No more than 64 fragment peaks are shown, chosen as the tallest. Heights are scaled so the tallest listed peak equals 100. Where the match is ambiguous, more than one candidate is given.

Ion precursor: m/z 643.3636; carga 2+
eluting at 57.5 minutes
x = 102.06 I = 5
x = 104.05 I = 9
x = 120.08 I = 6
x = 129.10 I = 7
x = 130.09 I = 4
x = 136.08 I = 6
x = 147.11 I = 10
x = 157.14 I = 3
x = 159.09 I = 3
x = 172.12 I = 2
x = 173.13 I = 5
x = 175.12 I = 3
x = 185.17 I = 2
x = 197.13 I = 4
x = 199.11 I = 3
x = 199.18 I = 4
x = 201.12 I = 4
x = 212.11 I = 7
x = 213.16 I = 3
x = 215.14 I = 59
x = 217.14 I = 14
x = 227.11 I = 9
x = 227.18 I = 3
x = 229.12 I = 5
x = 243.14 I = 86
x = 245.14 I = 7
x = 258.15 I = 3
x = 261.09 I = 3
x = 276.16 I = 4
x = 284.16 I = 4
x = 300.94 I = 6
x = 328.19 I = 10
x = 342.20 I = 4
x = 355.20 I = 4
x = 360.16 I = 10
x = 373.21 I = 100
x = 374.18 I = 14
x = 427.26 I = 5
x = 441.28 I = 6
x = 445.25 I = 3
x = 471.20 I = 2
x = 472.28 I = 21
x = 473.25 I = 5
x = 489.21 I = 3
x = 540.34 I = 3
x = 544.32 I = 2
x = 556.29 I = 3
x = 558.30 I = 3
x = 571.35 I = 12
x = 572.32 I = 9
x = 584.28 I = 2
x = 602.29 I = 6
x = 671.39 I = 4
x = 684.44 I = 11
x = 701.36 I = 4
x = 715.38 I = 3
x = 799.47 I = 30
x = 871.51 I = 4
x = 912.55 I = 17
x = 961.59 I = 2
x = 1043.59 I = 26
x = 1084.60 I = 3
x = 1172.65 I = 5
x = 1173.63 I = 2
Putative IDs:
1) LEMIDIVVPEK (tentative)
2) LEIMDIVVPEK (speculative)
Neutral mass: 1284.713 Da
Assigned peaks under the best match: 102.06 [imm. E], 104.05 [imm. M], 129.10 [y_1-H2O], 130.09 [y_1-NH3], 147.11 [y_1], 185.17 [int(IV-CO)], 197.13 [int(VP)], 199.11 [int(PE-CO)], 201.12 [int(ID-CO)], 213.16 [int(IV)], 215.14 [a_2], 217.14 [int(MI-CO)], 227.11 [int(PE)], 229.12 [int(ID)], 243.14 [b_2], 245.14 [int(MI)], 258.15 [y_2-H2O], 261.09 [int(EM)], 276.16 [y_2], 328.19 [int(DIV)], 342.20 [int(IDI)], 355.20 [y_3-H2O], 360.16 [int(MID)], 373.21 [y_3], 374.18 [b_3], 427.26 [int(DIVV)], 441.28 [int(IDIV)], 472.28 [y_4], 473.25 [int(MIDI)], 489.21 [int(EMID)], 571.35 [y_5], 584.28 [b_5-H2O], 602.29 [b_5], 684.44 [y_6], 715.38 [b_6], 799.47 [y_7], 912.55 [y_8], 1043.59 [y_9], 1172.65 [y_10]

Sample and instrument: Protease: trypsin. MS instrument: Q Exactive HF-X | fragmentation: HCD.